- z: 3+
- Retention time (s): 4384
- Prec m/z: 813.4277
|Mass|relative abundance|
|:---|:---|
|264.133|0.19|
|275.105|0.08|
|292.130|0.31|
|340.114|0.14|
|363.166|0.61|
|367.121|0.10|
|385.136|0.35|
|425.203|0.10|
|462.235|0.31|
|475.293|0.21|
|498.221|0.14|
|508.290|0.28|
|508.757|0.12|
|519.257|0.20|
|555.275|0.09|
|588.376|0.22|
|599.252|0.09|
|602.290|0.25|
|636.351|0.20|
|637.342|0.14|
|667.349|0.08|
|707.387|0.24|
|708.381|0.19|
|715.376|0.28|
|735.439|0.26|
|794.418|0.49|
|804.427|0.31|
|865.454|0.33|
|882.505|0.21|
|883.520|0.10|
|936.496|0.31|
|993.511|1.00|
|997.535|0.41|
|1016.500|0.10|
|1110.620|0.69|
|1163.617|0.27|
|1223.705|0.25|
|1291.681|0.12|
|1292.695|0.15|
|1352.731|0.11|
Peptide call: [Carbamidomethyl]-SFAVGTLAETIQGLGAASAQFVSR [0.70]
Measured neutral mass: 2437.261 Da
Peaks accounted for: y10 993.511, b3 363.166, y7 794.418, y8 865.454, b8 804.427, y9 936.496, b4 462.235, b2 292.130, b7-H2O 715.376, y4 508.290, y12 1163.617, b6-H2O 602.290, y6 707.387, y5 636.351, b5 519.257, a2 264.133, y13 iso1 1292.695, y13-H2O 2+ 637.342, y13 1291.681, b10-H2O 1016.500

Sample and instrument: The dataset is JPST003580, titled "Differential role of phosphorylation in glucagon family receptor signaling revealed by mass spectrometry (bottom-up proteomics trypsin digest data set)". Sample organism: Homo sapiens. Recorded for this sample: strain: FreeStyle 293-F; material: cells; treatment: glucagon (1-29); dose: 1 µM; time: 10 min. Protease used: trypsin.